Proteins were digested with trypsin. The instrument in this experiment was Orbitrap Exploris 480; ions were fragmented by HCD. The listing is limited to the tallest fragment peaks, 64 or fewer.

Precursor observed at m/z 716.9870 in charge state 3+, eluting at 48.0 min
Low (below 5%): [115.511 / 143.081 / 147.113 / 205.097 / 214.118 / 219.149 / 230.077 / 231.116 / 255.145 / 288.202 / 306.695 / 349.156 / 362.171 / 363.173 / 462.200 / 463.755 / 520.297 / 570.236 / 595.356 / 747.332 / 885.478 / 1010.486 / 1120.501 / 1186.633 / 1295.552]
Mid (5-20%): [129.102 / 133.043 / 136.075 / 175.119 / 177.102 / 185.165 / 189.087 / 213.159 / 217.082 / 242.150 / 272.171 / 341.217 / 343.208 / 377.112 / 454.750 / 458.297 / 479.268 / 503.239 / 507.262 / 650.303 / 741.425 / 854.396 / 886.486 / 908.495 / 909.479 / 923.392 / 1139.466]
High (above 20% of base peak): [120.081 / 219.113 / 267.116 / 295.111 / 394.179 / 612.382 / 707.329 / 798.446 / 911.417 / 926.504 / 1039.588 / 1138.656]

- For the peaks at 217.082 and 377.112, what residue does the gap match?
  Spacing 160.030 -> cysteine (C) with carbamidomethylation, residue mass 160.031.

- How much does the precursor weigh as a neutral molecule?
  2147.939 Da, from (m/z − 1.00728) × 3.

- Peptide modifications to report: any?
  Yep: carbamidomethylation on C3 and carbamidomethylation on C16.

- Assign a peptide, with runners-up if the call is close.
  1. SEC[Carbamidomethyl]LKEYGGDVGFGFC[Carbamidomethyl]APR, probability 99%

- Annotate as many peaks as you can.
  120.08	immonium F
133.04	immonium C(cam)
136.08	immonium Y
175.12	y1
189.09	a2
217.08	b2
230.08	GGD internal
255.15	y2-NH3
272.17	y2
343.21	y3
377.11	b3
503.24	y4
570.24	b10++
650.30	y5
707.33	y6
747.33	b6
854.40	y7
911.42	y8
1010.49	y9
1139.47	b10
1295.55	b12